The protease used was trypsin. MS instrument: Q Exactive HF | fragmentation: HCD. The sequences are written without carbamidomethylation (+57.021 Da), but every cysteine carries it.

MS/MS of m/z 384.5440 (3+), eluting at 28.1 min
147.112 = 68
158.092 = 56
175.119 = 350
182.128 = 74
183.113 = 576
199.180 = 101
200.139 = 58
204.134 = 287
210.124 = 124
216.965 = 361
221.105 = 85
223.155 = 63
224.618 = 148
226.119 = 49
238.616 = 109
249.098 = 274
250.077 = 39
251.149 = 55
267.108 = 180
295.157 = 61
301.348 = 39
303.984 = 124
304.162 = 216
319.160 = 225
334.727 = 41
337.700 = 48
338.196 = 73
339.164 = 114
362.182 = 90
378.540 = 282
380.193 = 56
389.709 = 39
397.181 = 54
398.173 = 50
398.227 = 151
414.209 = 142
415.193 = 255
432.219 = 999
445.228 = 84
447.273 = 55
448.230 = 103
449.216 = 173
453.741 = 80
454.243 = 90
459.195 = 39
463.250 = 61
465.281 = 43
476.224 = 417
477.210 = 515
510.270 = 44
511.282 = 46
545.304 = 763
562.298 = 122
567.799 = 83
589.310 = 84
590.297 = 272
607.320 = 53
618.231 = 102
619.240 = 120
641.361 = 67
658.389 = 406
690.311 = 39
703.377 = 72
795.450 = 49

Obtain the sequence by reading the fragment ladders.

The precursor has m/z 384.5440 and charge 3+, which gives a neutral mass of 1150.610 Da.

Series: y; read from: C-terminus; start: water plus a proton (19.018):
y1 175.119: +156.101 = R
y2 304.162: +129.043 = E
y3 432.219: +128.057 = Q
y4 545.304: +113.085 = L/I
y5 658.389: +113.085 = L/I
y6 795.450: +137.061 = H
Delta mass, final y ion to intact peptide (MH+): 356.17 = an unassigned stretch

That gives <gap 356.17>HLLQER; these steps do not settle the rest. I and L are not distinguished.

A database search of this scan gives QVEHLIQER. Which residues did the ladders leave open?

356.17 Da is QVE, whose residues add up to 356.170.
Calculated mass 1150.609 Da; observed 1150.610 Da.

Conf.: secure, 99%
Identified fragments: y1-NH3 at 158.092, y1 at 175.119, a2 at 200.139, b2-H2O at 210.124, HL-CO internal at 223.155, b4-H2O++ at 238.616, EH-H2O internal at 249.098, HL internal at 251.149, EH internal at 267.108, b5-H2O++ at 295.157, y2 at 304.162, b3-H2O at 339.164, EHL-H2O internal at 362.182, p-H2O+++ at 378.540, EHL internal at 380.193, y6++ at 398.227, y3-H2O at 414.209, y3-NH3 at 415.193, y3 at 432.219, y7-H2O++ at 453.741, y7-H2O++ isotope at 454.243, b4-H2O at 476.224, b4-NH3 at 477.210, y4 at 545.304, b5-H2O at 589.310, b5-NH3 at 590.297, b5 at 607.320, y5-NH3 at 641.361, y5 at 658.389, b6-NH3 at 703.377, y6 at 795.450